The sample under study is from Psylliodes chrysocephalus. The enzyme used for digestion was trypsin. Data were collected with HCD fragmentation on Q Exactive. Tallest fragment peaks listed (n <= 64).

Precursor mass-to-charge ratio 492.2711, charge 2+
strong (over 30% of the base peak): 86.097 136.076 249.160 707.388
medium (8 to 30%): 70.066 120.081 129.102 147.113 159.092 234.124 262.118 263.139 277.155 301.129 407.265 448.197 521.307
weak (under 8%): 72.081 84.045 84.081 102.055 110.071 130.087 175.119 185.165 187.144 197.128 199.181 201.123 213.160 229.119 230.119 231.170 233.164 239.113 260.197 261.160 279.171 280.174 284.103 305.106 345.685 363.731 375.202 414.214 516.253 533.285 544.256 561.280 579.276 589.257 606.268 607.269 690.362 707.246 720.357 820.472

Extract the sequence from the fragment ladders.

Since the precursor at m/z 492.2711 has charge 2+, its neutral mass is 982.528 Da.

y ions: C-terminus first, starting mass water plus a proton (19.018):
y1 147.113: +128.095 = K
y2 260.197: +113.084 = L/I
y3 407.265: +147.068 = F
y4 521.307: +114.042 = N
y5 707.388: +186.081 = W
y6 820.472: +113.084 = L/I
Last y ion to whole peptide (MH+): 163.06 = Y

Answer: the peptide is YIWNFLK, with calculated mass 982.528 Da. The steps do not tell L from I, so the letters chosen there are not shown by the ladders.

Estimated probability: 0.99
Ions assigned: 84.081 is imm. K-NH3; 86.097 is imm. L/I; 120.081 is imm. F; 129.102 is y1-H2O; 130.087 is y1-NH3; 136.076 is imm. Y; 147.113 is y1; 159.092 is imm. W; 234.124 is internal-NF-CO; 249.160 is a2; 260.197 is y2; 261.160 is y4++; 262.118 is internal-NF; 277.155 is b2; 301.129 is internal-WN; 345.685 is y5-NH3++; 375.202 is internal-NFL; 407.265 is y3; 414.214 is internal-IWN; 448.197 is internal-WNF; 521.307 is y4; 561.280 is internal-IWNF; 690.362 is y5-NH3; 707.388 is y5; 820.472 is y6